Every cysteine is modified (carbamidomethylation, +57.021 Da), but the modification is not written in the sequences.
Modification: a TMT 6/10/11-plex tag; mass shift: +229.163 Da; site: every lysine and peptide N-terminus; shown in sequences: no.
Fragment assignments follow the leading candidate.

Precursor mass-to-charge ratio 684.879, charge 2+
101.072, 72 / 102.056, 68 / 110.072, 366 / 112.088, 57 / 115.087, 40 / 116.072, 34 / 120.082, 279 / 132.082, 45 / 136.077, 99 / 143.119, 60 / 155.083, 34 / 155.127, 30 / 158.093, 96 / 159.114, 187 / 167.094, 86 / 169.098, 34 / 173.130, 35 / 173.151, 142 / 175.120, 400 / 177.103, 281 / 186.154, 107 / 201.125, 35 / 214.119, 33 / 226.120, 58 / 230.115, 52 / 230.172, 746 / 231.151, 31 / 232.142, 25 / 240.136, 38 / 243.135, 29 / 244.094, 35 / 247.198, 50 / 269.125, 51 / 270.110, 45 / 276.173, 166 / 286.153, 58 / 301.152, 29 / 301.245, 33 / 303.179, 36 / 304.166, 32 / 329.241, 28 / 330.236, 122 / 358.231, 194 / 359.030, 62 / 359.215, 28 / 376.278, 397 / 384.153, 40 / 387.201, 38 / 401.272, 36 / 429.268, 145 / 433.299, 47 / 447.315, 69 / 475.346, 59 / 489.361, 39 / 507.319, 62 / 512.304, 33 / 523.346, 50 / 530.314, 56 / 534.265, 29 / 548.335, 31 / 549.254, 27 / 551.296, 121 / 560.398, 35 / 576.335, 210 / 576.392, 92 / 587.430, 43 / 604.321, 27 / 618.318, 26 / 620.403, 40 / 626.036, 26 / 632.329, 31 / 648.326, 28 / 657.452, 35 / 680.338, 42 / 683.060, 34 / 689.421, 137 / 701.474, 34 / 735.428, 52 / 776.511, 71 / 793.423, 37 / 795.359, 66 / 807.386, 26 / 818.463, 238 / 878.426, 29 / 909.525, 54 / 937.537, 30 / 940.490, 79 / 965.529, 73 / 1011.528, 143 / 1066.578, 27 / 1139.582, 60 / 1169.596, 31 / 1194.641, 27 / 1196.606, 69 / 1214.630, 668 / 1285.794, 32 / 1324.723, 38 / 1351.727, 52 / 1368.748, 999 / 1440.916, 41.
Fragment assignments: 175.120 is y1+, 303.179 is y2+, 551.296 is y4+, 680.338 is y5+, 793.423 is y6+, 940.490 is y7+, 1011.528 is y8+, 358.231 is b1+, 429.268 is b2+, 576.335 is b3+, 689.421 is b4+, 818.463 is b5+, 965.529 is b6+, 1066.578 is b7+, 1194.641 is b8+, 158.093 is y1-NH3+, 286.153 is y2-NH3+, 387.201 is y3-NH3+, 534.265 is y4-NH3+, 330.236 is a1+, 401.272 is a2+, 548.335 is a3+, 937.537 is a6+, 1368.748 is precursor+, 101.072 is immonium Q, 102.056 is immonium E, 112.088 is immonium R-NH3, 120.082 is immonium F, 230.172 is whole tag
Top hit: QAFIEFTQR - very high, 99%
Mods: only the fixed ones; Calculated monoisotopic mass: 1367.7400 Da; Bonds covered: 8 of 8; Protein match: UDP-N-acetylmuramate--L-alanine ligase (murC, Q0K6M5); Position in protein: 198-206; Species: Cupriavidus necator; Precursor neutral mass: 1367.743 Da

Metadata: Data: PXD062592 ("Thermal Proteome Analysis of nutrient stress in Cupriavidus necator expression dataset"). Derived from Cupriavidus necator H16. The sample: strain: H16; material: cells. Digestion: trypsin. Mass spectrometer: Q Exactive. Processing: isotope clusters collapsed and converted to charge 1; other peaks left as measured.